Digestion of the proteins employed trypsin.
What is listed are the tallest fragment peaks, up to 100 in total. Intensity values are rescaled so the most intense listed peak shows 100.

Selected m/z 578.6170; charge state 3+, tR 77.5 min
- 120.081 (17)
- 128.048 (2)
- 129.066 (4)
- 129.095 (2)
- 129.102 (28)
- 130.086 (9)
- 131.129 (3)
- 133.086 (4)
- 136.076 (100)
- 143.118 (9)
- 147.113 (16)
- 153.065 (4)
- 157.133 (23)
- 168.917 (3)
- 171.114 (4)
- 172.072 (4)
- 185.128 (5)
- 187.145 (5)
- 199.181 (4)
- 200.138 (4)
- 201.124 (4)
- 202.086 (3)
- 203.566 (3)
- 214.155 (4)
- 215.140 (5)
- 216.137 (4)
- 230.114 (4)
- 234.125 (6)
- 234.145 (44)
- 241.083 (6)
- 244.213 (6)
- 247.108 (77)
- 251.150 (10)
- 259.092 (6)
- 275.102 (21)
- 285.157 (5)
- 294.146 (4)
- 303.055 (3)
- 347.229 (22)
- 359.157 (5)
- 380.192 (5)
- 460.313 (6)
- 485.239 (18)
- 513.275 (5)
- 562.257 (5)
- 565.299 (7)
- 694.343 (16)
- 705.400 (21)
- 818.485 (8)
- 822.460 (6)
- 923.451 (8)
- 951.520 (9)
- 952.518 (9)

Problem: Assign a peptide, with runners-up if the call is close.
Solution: [Gln->pyro-Glu]-QYEEIHEAYQILSK
Estimated confidence: firm
Also possible: none in contention

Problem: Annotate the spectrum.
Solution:
129.102: y1-H2O
130.086: y1-NH3
136.076: imm(Y)
147.113: y1
201.124: int LS
216.137: y2-H2O
234.145: y2
241.083: int EE-H2O
247.108: a2
251.150: int IH
259.092: int EE
275.102: b2
347.229: y3
380.192: int EIH
460.313: y4
951.520: y8
952.518: y8+i

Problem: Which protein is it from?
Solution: SabA N-terminal extracellular adhesion domain-containing protein (BB413_06415, A0A2A6XFS6, Helicobacter pylori), residues 182 to 195 (shared; other genes: 2).